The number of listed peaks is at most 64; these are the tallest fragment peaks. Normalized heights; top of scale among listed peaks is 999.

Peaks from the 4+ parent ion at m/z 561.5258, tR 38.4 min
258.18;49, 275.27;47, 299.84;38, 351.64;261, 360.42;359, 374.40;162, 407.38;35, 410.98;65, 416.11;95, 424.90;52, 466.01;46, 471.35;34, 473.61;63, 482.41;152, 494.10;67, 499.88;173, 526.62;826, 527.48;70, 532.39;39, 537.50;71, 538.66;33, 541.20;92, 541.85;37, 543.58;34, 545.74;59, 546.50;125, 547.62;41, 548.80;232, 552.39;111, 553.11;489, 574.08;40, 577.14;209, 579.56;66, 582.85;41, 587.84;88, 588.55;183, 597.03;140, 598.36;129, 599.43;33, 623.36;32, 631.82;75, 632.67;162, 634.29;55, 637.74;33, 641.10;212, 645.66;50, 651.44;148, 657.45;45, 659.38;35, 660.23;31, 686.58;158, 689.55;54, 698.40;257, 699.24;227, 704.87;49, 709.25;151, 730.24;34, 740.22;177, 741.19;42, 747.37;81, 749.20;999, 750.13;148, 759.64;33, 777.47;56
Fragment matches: 275.27 (y_2 +QK), 598.36 (y_5 +PPE), 526.62 (y_9^2), 577.14 (y_10^2 +T), 641.10 (y_11^2 +Q), 698.40 (y_12^2 +D), 749.20 (y_13^2 +T), 499.88 (y_13^3), 634.29 (b_4), 747.37 (b_5 +I), 374.40 (b_5^2), 482.41 (b_7^2 +TD), 546.50 (b_8^2 +Q), 597.03 (b_9^2 +T), 587.84 (b_9-H2O^2), 599.43 (y_5 13C)
Best candidate: WM(ox)HYITDQTPVEKPPEQK
Confidence: 0.98
Elemental formula: C101H151N25O31S
Calculated monoisotopic mass: 2242.0729 Da
Bonds covered: 8 of 17
Residues the ladder does not order: W1-Y4, P10-K13, P14-E16, Q17-K18

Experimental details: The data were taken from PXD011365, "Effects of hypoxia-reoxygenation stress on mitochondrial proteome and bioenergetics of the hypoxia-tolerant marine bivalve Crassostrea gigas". Taxon: Magallana gigas. Sample details: material: gill mitochondria. Protein digestion was performed with trypsin. How were the ions fragmented? By CID. Fragment masses are of low resolution, good to about 0.5 m/z.